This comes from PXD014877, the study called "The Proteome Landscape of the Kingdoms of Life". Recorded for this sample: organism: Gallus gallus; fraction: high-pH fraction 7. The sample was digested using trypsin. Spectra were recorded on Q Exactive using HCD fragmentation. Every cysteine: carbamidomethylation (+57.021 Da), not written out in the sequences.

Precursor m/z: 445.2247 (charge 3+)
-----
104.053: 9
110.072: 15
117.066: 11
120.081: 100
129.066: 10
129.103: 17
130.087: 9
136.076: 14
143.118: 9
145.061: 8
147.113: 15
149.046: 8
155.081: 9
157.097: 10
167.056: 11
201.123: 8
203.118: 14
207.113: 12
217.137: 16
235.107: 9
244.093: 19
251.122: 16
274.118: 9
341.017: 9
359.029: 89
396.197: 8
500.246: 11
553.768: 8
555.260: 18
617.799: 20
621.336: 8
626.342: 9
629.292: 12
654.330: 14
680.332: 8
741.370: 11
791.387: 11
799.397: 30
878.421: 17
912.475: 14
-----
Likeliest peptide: VGADLSHVFCTK
Probability correct: 99%
PTMs: only the fixed ones | Chemical formula: C58H92N16O18S | Precursor error: +2.0 ppm | Share of listed intensity explained: 47% | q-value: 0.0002 | Observed mass: 1332.652 Da
Peak assignments: 110.072 imm(H), 120.081 imm(F), 129.066 int GA, 129.103 a(2), 130.087 y(1)-NH3, 147.113 y(1), 157.097 b(2), 201.123 int LS, 244.093 int GAD, 396.197 y(6)++, 553.768 y(9)++, 555.260 y(4), 617.799 y(11)++, 654.330 y(5), 680.332 b(7), 791.387 y(6), 878.421 y(7)
Looks chimeric with: GSFMLGLETHDK (3+, m/z 445.55): 145.061 b(2), 500.246 y(4), 629.292 y(5), 799.397 y(7), 912.475 y(8)